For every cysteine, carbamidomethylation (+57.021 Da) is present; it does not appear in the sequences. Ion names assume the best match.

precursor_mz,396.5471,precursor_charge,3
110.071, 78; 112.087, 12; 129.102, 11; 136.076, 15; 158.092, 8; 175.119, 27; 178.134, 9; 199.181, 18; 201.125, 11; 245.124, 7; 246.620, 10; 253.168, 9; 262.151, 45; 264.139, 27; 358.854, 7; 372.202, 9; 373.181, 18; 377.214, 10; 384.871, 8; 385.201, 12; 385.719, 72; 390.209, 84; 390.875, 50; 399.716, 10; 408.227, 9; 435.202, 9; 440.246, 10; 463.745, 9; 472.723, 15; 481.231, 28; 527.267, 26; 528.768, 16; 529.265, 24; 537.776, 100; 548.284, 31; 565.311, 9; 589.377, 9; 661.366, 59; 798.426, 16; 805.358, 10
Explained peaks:
y1	175.119
y2	262.151
y3	390.209
y4	527.267
y4++	264.139
y6	805.358
y7++	481.231
y8++	537.776
y8+++	358.854
b5	661.366
b6	798.426
b6++	399.716
b7++	463.745
y1-NH3	158.092
y2-NH3	245.124
y3-H2O	372.202
y3-NH3	373.181
y7-NH3++	472.723
y8-H2O++	528.768
y8-NH3++	529.265
a2	199.181
precursor-NH3+++	390.875
internal-LRYD	548.284
immonium H	110.071
immonium R-NH3	112.087
immonium Y	136.076
Ranking:
  LLRYDHQSR [high]
Calculated mass: 1186.6207 Da; Precursor error: -1.0 ppm; Explained intensity: 79%; Cleavages seen: 7 of 8

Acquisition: Species in the dataset: Homo sapiens and Mus musculus. Peptides were produced with trypsin as the protease. These are HCD spectra.